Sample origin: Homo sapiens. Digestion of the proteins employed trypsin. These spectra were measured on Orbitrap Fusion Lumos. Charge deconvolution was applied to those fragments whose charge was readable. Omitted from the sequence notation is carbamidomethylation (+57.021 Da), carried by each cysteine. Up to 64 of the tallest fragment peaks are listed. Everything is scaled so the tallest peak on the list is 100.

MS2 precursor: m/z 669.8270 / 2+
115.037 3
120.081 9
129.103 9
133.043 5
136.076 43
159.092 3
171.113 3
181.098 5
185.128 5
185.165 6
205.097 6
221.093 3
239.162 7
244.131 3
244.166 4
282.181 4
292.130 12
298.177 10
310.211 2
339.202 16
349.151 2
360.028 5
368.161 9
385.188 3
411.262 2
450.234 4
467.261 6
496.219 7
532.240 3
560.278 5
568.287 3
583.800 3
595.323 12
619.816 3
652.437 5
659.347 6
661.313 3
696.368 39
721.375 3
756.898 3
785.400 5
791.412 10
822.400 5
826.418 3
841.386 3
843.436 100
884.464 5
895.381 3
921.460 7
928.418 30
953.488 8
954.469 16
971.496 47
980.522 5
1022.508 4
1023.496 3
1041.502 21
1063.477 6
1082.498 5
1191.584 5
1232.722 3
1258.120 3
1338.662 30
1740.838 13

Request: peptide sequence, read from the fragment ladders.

Taking the precursor at m/z 669.8270 with its charge of 2+, we get a neutral mass of 1337.639 Da.

y ladder, read from the C-terminal end, beginning with water plus a proton (19.018):
y1 185.128: +166.110 = R(+10.01)
y2 282.181: +97.053 = P
y3 339.202: +57.021 = G
y4 467.261: +128.059 = Q
y5 595.323: +128.062 = Q
y6 696.368: +101.045 = T
y7 843.436: +147.068 = F
y8 971.496: +128.060 = Q
y10 1191.584: +220.088 = a gap that may be G + Y (this step gives no order)
From the final y ion to the full peptide (MH+): 147.06 = F

b ladder, starting at 1.007 for a proton, read from the N-terminus:
b2 205.097: +204.090 = a gap that may be F + G (this step gives no order)
b3 368.161: +163.064 = Y
b4 496.219: +128.058 = Q

Given the precursor mass, the b ion at 205.097 and the y ion at 1191.584 break bonds that are 57.03 apart: G

Answer: the peptide is FGYQFTQQGPR[Label:13C(6)15N(4)], with calculated mass 1337.639 Da.

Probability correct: 99%
Annotated peaks: 185.128 -> y1, 282.181 -> y2, 339.202 -> y3, 467.261 -> y4, 595.323 -> y5, 696.368 -> y6, 843.436 -> y7, 971.496 -> y8, 1191.584 -> y10, 205.097 -> b2, 368.161 -> b3, 496.219 -> b4, 450.234 -> y4-17, 826.418 -> y7-17, 953.488 -> y8-18, 954.469 -> y8-17, 661.313 -> p-17(2+), 221.093 -> internal-GY, 292.130 -> internal-YQ, 349.151 -> internal-GYQ, 120.081 -> imm F, 136.076 -> imm Y